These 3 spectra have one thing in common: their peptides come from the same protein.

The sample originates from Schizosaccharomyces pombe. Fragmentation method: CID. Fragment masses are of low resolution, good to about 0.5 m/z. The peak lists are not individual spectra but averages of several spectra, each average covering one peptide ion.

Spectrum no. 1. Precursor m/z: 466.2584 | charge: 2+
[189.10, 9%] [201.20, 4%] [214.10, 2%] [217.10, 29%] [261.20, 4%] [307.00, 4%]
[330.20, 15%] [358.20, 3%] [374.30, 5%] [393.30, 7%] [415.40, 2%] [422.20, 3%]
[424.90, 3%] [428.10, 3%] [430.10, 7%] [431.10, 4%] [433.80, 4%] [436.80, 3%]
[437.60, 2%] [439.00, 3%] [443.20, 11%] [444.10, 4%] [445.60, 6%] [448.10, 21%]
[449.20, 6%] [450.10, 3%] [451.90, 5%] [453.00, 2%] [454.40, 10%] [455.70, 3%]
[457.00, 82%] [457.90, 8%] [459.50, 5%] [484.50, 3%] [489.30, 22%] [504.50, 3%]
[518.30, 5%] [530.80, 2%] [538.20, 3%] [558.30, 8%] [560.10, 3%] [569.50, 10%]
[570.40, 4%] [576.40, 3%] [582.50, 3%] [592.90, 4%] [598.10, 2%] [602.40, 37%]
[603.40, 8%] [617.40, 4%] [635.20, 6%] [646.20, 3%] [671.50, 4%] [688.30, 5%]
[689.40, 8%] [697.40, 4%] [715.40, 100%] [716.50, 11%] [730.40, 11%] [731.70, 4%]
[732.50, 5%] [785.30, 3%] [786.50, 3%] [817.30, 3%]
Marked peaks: y(2) +NK at 261.20 | y(3) +L at 374.30 | y(4) +D at 489.30 | y(5) +L at 602.40 | y(6) +L at 715.40 | b(2) +SE at 217.10 | b(3) +L at 330.20 | b(4) +L at 443.20 | b(5) +D at 558.30 | b(6) +L at 671.50 | y(6)-H2O at 697.40 | a(2) at 189.10 | prec-H2O(2+) at 457.00 | b(4) 13C at 444.10 | y(5) 13C at 603.40 | y(6) 13C at 716.50
Candidates: {"SELLDLNK": 0.99}

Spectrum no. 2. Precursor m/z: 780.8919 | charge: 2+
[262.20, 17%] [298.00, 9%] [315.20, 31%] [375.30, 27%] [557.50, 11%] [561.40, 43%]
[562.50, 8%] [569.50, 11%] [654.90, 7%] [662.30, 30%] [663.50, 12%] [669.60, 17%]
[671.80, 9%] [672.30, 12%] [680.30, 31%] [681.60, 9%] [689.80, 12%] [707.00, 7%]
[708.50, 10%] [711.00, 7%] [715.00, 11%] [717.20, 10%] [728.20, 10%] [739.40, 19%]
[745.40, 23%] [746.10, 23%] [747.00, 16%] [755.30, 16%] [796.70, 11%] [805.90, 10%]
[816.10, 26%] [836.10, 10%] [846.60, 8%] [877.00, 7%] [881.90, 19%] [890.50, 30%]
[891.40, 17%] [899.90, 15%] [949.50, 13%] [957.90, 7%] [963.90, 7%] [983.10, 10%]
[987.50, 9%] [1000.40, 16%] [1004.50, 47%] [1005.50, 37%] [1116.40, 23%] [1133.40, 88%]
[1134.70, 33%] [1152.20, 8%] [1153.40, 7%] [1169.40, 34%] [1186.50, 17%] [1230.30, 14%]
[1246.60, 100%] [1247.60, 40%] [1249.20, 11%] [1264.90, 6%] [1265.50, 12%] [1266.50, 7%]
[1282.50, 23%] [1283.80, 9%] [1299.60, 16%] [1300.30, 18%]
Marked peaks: y(2) +SR at 262.20 | y(3) +L at 375.30 | y(4) +W at 561.40 | y(5) +T at 662.30 | y(7) +NN at 890.50 | y(8) +N at 1004.50 | y(9) +E at 1133.40 | y(10) +L at 1246.60 | y(11)(2+) +I at 680.30 | b(3) +NSI at 315.20 | b(9) at 1000.40 | b(10) +W at 1186.50 | b(11) +L at 1299.60 | y(8)-NH3 at 987.50 | y(4) 13C at 562.50 | y(7) 13C at 891.40 | y(8) 13C at 1005.50 | y(10) 13C at 1247.60
Candidates: {"NSILENNNTWLSR": 0.99}

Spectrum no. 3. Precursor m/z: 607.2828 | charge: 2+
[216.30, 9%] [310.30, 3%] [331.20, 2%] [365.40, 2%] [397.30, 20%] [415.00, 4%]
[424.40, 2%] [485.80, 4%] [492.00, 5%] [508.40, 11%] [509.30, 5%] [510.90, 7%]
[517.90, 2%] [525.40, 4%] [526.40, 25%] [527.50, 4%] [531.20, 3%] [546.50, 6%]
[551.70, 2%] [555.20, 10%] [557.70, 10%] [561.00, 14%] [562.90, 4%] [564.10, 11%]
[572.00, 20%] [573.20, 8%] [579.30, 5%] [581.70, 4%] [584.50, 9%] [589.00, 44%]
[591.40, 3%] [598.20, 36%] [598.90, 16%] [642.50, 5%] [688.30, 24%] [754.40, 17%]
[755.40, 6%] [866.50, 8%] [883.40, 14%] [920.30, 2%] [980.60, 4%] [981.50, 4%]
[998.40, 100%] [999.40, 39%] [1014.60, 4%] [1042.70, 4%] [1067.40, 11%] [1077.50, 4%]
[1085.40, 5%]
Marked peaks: y(2) +YK at 310.30 | y(3) +S at 397.30 | y(4) +E at 526.40 | y(6) +LD at 754.40 | y(7) +E at 883.40 | y(8) +D at 998.40 | y(9)(2+) +K at 564.10 | b(2) +SK at 216.30 | b(3) +D at 331.20 | b(6) +ELD at 688.30 | b(9) +ESY at 1067.40 | y(8)-NH3 at 981.50 | prec-H2O(2+) at 598.20 | y(4) 13C at 527.50 | y(6) 13C at 755.40 | y(8) 13C at 999.40
Candidates: {"SKDELDESYK": 0.99}

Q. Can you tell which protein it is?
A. Nucleoporin nup211 (nup211, O74424).